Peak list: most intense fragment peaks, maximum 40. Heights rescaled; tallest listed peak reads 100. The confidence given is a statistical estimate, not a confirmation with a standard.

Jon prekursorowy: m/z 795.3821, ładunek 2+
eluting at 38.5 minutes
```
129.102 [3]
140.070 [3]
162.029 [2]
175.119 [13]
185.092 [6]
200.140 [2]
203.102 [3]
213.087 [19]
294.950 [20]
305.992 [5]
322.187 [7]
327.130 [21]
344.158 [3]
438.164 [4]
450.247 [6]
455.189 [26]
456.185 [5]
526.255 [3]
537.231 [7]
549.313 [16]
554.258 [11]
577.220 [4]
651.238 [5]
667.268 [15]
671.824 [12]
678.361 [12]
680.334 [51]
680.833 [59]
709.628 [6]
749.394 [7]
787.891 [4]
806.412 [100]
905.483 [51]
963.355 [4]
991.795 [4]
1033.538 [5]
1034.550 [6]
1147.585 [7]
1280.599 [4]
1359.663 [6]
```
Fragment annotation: y1 (175.119); a2 (203.102); b2-H2O (213.087); y2 (322.187); int PDN (327.130); y3 (450.247); int PDNQ (455.189); y4 (549.313); int PDNQV (554.258); b6-H2O (667.268); y12-NH3++ (671.824); y5 (678.361); y12++ (680.334); y12++ iso1 (680.833); y6 (749.394); y7 (806.412); y8 (905.483); y9 (1033.538); y9 iso1 (1034.550); y10 (1147.585); y12 (1359.663)
Best hit: ETPDNQVGAEVQFR
Confidence: confident
PTMs: none; Formula: C67H104N20O25; Theoretical neutral mass: 1588.7481 Da; Share of listed intensity explained: 83%; Species: Homo sapiens; Neutral mass: 1588.750 Da; Order not fixed by the main ion series: E1-T2, P3-D4

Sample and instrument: Sampled organism(s): Homo sapiens. For these spectra the fragmentation method was HCD.